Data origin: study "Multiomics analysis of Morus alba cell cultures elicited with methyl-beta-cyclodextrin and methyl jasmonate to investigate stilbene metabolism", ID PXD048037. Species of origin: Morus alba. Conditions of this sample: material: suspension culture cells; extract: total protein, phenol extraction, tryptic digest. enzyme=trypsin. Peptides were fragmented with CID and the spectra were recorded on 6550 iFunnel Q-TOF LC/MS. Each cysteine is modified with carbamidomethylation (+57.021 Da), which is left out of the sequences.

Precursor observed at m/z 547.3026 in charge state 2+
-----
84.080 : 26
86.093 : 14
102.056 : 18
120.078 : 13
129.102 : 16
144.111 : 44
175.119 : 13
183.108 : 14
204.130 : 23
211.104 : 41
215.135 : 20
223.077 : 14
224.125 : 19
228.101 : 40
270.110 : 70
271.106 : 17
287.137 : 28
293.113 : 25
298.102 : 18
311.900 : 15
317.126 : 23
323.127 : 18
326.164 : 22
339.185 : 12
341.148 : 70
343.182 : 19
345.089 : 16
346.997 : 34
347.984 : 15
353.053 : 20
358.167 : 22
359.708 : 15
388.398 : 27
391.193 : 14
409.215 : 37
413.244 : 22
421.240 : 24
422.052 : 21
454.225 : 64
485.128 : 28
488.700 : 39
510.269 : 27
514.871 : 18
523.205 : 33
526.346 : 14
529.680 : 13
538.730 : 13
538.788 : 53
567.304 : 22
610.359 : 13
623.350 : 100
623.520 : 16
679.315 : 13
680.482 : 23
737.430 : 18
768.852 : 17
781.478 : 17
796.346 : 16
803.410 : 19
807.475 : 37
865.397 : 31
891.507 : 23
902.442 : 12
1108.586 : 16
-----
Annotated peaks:
175.119  y_1 +R
409.215  y_3 +AY
510.269  y_4 +T
623.350  y_5 +I
807.475  y_7 +AI
287.137  b_2 +K[Carbamyl]D
358.167  b_3 +A
270.110  b_2-NH3
341.148  b_3-NH3
454.225  b_4-NH3
567.304  b_5-NH3
144.111  a_1
538.788  prec-NH3++
Interpretation: K[Carbamyl]DAIITAYR (confidence 85%)
Modifications: carbamylation on K1 | Molecular formula: C48H80N14O15 | Precursor error: -1.9 ppm | Bond coverage: 6 of 8